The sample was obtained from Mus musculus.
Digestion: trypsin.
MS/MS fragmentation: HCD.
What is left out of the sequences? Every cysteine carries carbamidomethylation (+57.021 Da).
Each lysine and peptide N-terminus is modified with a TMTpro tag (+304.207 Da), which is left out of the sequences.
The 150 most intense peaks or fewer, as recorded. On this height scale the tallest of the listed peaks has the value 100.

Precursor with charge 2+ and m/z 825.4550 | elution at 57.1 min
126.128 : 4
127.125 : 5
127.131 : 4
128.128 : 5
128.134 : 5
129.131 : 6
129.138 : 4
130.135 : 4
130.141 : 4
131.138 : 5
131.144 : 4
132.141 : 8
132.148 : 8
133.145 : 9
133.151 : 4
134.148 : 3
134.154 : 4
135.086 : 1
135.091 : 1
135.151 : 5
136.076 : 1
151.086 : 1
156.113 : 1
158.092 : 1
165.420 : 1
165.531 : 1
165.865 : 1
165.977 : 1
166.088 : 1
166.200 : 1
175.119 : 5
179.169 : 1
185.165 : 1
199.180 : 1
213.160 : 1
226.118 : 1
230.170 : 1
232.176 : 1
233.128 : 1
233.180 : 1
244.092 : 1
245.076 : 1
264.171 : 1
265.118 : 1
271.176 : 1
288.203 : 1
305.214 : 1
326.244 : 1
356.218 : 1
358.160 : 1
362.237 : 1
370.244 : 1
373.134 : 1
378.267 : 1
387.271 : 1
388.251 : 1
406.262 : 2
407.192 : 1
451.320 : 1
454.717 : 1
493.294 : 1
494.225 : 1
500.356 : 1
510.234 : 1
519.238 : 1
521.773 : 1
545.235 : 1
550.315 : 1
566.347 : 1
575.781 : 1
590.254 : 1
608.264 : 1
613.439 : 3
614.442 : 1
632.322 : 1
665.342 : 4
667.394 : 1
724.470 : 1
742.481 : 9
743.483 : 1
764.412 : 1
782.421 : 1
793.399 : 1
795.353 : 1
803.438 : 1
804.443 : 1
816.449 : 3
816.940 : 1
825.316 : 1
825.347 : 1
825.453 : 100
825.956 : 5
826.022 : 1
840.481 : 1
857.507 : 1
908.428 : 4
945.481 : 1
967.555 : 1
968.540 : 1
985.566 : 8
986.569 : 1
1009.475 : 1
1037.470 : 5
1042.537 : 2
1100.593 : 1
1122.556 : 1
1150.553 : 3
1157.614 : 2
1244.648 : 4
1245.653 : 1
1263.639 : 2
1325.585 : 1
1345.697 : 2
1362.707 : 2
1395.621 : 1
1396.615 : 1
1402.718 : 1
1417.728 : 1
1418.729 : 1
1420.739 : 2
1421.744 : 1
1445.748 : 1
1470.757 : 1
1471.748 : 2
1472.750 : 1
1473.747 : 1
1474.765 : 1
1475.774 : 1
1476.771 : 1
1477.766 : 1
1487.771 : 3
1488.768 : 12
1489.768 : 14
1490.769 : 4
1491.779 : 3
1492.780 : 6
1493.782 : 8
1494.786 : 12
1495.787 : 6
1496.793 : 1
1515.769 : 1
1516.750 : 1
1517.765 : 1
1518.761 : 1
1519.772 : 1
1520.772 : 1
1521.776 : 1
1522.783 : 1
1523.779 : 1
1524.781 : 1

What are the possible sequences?
TSGN[Deamidated]QDEILVIR, confident

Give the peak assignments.
mz,ion
175.119,y1
288.203,y2
387.271,y3
500.356,y4
613.439,y5
742.481,y6
857.507,y7
985.566,y8
1100.593,y9
1157.614,y10
1244.648,y11
406.262,b1
493.294,b2
550.315,b3
665.342,b4
793.399,b5
908.428,b6
1037.470,b7
1150.553,b8
1263.639,b9
1362.707,b10
158.092,y1-NH3
271.176,y2-NH3
370.244,y3-NH3
724.470,y6-H2O
840.481,y7-NH3
967.555,y8-H2O
968.540,y8-NH3
378.267,a1
1009.475,a7
1122.556,a8
816.449,prec-H2O++
816.940,prec-NH3++
825.453,prec++
185.165,internal LV-CO
213.160,internal LV
244.092,internal N[Deamidated]Q
245.076,internal DE
326.244,internal ILV
356.218,internal EIL
358.160,internal DEI
373.134,internal QDE
305.214,tag ion
126.128,tag reporter
127.125,tag reporter
127.131,tag reporter
128.128,tag reporter
128.134,tag reporter
129.131,tag reporter
129.138,tag reporter
130.135,tag reporter
130.141,tag reporter
131.138,tag reporter
131.144,tag reporter
132.141,tag reporter
132.148,tag reporter
133.145,tag reporter
133.151,tag reporter
134.148,tag reporter
134.154,tag reporter
135.151,tag reporter
614.442,y5 M+1
743.483,y6 M+1
825.956,prec++ M+1
986.569,y8 M+1
1245.653,y11 M+1

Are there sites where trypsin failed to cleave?
Zero missed sites.